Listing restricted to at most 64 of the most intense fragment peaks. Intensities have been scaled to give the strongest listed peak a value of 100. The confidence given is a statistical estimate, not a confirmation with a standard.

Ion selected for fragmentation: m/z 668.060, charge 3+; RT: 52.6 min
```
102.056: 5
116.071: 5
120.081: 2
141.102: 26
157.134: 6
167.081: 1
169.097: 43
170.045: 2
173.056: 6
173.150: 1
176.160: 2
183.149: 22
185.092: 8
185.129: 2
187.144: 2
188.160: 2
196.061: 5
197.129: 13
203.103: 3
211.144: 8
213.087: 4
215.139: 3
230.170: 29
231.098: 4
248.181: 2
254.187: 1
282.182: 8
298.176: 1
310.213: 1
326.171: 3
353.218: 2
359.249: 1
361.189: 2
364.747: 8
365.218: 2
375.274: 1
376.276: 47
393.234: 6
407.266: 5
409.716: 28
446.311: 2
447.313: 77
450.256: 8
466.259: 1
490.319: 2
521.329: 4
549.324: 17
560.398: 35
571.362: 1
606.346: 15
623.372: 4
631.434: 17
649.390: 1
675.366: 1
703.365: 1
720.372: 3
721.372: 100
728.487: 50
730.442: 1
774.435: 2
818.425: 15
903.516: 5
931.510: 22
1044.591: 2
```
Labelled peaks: 376.276 is y1 +K(+229.16), 447.313 is y2 +A, 560.398 is y3 +I, 631.434 is y4 +A, 728.487 is y5 +P, 364.747 is y5^2, 393.234 is b1 +(+229.16)-Y, 450.256 is b2 +G, 549.324 is b3 +V, 606.346 is b4 +G, 721.372 is b5 +D, 818.425 is b6 +P, 931.510 is b7 +I, 1044.591 is b8 +L, 359.249 is y1-NH3, 703.365 is b5-H2O, 521.329 is a3, 903.516 is a7, 141.102 is internal PA-CO, 157.134 is internal AI-CO, 169.097 is internal PA, 173.056 is internal GD, 183.149 is internal PI-CO, 185.092 is internal DP-CO, 185.129 is internal AI, 187.144 is internal LT-CO, 197.129 is internal LT-H2O, 203.103 is internal TE-CO, 211.144 is internal PI, 213.087 is internal DP, 215.139 is internal LT, 231.098 is internal TE, 282.182 is internal PAI, 326.171 is internal DPI, 353.218 is internal PAIA, 102.056 is immonium E, 230.170 is intact tag
Peptide: (+229.16)-YGVGDPILTEPAIAK(+229.16), 99%
Mods: a TMT 6/10/11-plex tag on the N-terminus and a TMT 6/10/11-plex tag on K15; Formula: C87[13C]8H154N18[15N]2O26; Theoretical neutral mass: 2001.1552 Da; Matched intensity: 88%; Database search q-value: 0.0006; Source protein: Titin (Ttn, A2ASS6); Residues: 21257-21271; Taxon: Mus musculus; Observed mass: 2001.158 Da

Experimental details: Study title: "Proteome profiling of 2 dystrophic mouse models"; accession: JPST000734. Taxon: Mus musculus. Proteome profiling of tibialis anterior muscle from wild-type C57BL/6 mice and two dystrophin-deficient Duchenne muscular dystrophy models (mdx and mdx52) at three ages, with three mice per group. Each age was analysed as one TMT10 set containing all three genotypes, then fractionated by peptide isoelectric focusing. The sample: strain: C57BL/6 background; material: tibialis anterior muscle; health: mixed: healthy and Duchenne muscular dystrophy models; multiplexed genotypes: wild type, mdx, mdx52 (3 mice each); fraction: IEF fraction 37. Proteins were cut into peptides with trypsin. For these measurements the instrument was Q Exactive and fragmentation was done by HCD.